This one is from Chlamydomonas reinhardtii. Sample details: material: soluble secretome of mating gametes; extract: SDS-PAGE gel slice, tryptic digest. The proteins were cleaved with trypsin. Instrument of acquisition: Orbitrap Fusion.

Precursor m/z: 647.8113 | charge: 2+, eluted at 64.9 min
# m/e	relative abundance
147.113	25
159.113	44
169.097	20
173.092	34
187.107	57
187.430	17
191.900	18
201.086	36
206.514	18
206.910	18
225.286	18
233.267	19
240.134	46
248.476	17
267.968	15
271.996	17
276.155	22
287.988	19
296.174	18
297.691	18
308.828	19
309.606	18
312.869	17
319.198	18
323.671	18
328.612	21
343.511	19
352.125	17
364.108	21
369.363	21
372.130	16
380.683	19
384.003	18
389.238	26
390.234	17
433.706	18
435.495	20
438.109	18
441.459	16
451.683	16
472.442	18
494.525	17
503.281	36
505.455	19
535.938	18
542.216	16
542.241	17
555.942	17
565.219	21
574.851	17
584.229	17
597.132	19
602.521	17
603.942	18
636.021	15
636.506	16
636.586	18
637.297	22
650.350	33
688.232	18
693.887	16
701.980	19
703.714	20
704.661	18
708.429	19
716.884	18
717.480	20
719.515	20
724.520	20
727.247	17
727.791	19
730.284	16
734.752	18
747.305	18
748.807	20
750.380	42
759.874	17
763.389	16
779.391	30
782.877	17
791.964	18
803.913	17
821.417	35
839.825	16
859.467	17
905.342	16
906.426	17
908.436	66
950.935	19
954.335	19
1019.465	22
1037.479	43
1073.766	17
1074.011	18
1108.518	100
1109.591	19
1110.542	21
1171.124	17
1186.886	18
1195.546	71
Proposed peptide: VSAEEEFNLEK
Assignment confidence: very strong, 99%
Alternatives: none in contention
PTMs: none
Formula: C56H87N13O22
Calculated mass: 1293.6089 Da
Error: -0.6 ppm
Matched intensity: 28%
Protein match: Uncharacterized protein (CHLRE_17g734500v5, A8IW47)
Protein positions: 30-40
Precursor neutral mass: 1293.608 Da
Fragment annotation: y9 = 1108.518, y10 = 1195.546, y7 = 908.436, b2 = 187.107, b3-H2O = 240.134, a2 = 159.113, y8 = 1037.479, y4 = 503.281, y5 = 650.350, y6 = 779.391, y3 = 389.238, y1 = 147.113, b9 = 1019.465, y2 = 276.155, b2-H2O = 169.097